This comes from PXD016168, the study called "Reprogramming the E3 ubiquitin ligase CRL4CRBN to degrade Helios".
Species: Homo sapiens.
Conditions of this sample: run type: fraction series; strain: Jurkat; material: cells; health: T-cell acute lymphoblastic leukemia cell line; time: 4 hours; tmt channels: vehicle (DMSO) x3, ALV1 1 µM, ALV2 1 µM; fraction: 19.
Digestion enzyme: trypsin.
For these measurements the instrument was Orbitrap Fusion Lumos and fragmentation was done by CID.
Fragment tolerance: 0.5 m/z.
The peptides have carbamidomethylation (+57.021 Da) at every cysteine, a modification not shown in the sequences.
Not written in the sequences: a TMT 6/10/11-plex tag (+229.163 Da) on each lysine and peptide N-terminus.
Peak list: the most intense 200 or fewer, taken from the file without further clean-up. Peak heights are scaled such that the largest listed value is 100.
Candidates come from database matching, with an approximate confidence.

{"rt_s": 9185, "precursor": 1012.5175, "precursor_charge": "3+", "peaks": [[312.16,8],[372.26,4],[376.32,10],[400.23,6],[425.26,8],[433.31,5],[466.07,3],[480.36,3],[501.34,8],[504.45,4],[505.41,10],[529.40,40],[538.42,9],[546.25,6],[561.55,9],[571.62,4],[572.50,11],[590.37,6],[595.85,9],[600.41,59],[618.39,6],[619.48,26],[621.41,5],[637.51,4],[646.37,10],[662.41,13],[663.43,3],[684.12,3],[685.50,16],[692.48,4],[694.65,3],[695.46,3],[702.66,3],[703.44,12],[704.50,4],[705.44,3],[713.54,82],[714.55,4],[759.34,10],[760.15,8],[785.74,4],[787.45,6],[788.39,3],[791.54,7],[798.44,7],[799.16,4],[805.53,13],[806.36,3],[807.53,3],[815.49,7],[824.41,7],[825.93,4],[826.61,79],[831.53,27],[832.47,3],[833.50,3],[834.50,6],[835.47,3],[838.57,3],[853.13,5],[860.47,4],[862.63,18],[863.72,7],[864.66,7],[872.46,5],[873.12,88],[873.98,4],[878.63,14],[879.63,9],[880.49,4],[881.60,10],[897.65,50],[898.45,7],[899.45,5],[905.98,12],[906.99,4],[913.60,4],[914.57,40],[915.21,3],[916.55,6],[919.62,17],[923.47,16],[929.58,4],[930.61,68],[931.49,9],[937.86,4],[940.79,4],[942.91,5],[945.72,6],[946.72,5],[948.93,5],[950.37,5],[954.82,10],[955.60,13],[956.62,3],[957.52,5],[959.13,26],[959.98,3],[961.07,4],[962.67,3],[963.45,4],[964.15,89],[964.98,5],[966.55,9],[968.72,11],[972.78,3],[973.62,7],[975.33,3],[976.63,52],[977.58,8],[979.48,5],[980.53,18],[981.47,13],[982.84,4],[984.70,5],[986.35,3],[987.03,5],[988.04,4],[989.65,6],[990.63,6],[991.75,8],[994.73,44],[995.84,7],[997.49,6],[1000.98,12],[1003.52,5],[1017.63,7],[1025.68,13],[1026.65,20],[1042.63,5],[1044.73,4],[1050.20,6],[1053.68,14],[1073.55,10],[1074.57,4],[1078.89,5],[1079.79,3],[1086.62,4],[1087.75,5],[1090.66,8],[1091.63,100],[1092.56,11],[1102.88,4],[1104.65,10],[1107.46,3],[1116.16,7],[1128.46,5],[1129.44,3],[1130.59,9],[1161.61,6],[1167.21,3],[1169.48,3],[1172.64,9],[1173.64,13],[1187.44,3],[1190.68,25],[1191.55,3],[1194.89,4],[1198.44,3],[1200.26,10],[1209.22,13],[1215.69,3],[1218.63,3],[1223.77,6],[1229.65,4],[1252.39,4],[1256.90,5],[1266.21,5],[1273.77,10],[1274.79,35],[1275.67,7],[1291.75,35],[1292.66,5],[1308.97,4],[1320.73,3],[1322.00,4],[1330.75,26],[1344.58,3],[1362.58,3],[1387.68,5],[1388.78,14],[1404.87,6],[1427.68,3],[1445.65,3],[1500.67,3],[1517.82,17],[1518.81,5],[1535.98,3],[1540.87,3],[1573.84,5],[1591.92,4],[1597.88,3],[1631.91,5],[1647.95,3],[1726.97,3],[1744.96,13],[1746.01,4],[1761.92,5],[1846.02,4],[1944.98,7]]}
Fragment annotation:
  1091.63 y8
  964.15 b17-18^2
  873.12 b15^2
  930.61 b7
  976.63 y7
  914.57 b16-18^2
  1274.79 b11
  1291.75 y10
  831.53 b6
  619.48 y3
  1330.75 b24^2
  1190.68 y9
  862.63 y5
  919.62 y6
  1517.82 b13
  923.47 b16^2
  685.50 b5-18
  1053.68 y18^2
  1388.78 b12
  1209.22 b22^2
  1173.64 y9-17
  1744.96 b15
  805.53 y4
  703.44 b5
  1092.56 y8 M+1
  505.41 y2
  1273.77 y10-18
  376.32 y1
  646.37 y10^2
  1200.26 b22-18^2
  881.60 y14^2
  1104.65 b9
  1073.55 y8-18
  966.55 y16^2
  1172.64 y9-18
  595.85 y9^2
  931.49 b7 M+1
  977.58 y7 M+1
  1017.63 b8
  1275.67 b11 M+1
  863.72 y5 M+1
  590.37 b4
  1404.87 y11
  1161.61 b10
  1223.77 y21^2
  1761.92 y14
  1292.66 y10 M+1
  1631.91 b14
  704.50 b5 M+1
  1846.02 b16
  1746.01 b15 M+1
  913.60 b7-17
  1086.62 b9-18
  1167.21 y20^2
  806.36 y4 M+1
  1191.55 y9 M+1
  832.47 b6 M+1
  1647.95 y13
Top hit: GDSTLQVSSGLNENLTVN[+0.9840]GGGWNEK
Probability correct: 98%
Modifications: deamidation on N18 | Molecular formula: C123[13C]8H209N33[15N]2O47 | Precursor error: +1.9 ppm | Explained intensity: 47% | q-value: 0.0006 | Protein match: Protein LYRIC (MTDH, Q86UE4) | Position in protein: 265-289 | Species: Homo sapiens